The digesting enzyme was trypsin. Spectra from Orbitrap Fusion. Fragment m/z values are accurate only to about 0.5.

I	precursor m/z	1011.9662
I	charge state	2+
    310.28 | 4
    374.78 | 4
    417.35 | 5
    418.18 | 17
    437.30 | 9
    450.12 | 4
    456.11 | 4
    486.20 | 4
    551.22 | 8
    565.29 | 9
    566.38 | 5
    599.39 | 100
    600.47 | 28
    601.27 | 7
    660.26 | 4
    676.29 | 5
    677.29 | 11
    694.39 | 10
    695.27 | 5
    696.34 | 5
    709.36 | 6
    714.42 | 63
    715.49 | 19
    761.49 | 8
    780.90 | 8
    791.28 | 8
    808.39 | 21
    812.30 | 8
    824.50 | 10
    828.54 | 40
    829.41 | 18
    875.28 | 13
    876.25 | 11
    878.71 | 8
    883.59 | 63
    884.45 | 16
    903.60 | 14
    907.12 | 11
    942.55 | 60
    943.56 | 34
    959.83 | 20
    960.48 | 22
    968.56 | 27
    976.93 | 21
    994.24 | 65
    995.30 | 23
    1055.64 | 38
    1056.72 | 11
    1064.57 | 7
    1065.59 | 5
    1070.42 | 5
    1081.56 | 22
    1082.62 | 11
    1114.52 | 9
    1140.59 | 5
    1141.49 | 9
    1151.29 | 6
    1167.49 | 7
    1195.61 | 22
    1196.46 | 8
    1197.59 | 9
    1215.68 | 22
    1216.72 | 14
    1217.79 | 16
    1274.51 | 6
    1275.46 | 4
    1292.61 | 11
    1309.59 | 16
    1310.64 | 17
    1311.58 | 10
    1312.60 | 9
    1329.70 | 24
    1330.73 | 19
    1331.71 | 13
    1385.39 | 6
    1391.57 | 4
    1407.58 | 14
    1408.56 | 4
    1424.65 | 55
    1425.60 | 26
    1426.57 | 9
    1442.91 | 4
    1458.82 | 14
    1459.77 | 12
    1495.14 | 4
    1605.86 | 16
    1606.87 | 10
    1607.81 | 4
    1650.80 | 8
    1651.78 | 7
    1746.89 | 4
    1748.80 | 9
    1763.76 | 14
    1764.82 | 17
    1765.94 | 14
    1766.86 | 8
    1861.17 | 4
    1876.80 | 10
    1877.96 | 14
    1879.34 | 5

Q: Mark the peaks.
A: 599.39 y(5); 883.59 y(14)++; 714.42 y(6); 942.55 y(8); 1424.65 b(11); 828.54 y(7); 1055.64 y(9); 943.56 y(8) isotope; 600.47 y(5) isotope; 968.56 b(7); 1425.60 b(11) isotope; 1329.70 y(11); 1215.68 y(10); 1195.61 b(9); 1081.56 b(8); 808.39 b(6); 715.49 y(6) isotope; 1330.73 y(11) isotope; 829.41 y(7) isotope; 1764.82 b(14) isotope; 418.18 b(3); 1605.86 y(13); 1309.59 b(10); 1458.82 y(12); 1877.96 b(15) isotope; 1216.72 y(10) isotope; 1763.76 b(14); 1407.58 b(11)-NH3; 1459.77 y(12) isotope; 1082.62 b(8) isotope; 677.29 b(5)-NH3; 1056.72 y(9) isotope; 1292.61 b(10)-NH3; 1876.80 b(15); 694.39 b(5); 1606.87 y(13) isotope; 1748.80 y(14)-NH3; 565.29 b(4); 1196.46 b(9) isotope; 791.28 b(6)-NH3; 1650.80 b(13); 1167.49 a(9); 1651.78 b(13) isotope; 1064.57 b(8)-NH3; 676.29 b(5)-H2O; 1065.59 b(8)-NH3 isotope; 695.27 b(5) isotope; 1746.89 b(14)-NH3; 1408.56 b(11)-NH3 isotope

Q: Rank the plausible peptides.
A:
1) [+57.0215]-SIC[+57.0215]FENC[+57.0215]LNNDPEILK (85%)